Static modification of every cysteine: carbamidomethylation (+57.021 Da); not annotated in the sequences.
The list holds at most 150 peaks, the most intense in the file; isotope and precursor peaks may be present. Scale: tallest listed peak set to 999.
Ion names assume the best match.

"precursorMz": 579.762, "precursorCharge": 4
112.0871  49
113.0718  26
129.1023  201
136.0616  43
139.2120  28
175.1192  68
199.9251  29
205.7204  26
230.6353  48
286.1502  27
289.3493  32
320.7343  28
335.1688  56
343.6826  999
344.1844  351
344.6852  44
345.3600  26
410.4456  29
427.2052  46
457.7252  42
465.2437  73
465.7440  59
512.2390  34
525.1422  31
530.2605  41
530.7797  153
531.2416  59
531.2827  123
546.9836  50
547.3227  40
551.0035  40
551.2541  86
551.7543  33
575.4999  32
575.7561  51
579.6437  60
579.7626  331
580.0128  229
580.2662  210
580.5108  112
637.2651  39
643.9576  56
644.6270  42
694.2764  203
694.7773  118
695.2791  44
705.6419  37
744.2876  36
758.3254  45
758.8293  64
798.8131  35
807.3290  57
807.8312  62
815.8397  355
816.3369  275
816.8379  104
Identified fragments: none made
Likeliest peptide: not identified

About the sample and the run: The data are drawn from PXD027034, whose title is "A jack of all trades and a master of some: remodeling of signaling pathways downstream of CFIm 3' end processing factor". The sample was prepared from Homo sapiens. The measurements were made on Q Exactive HF.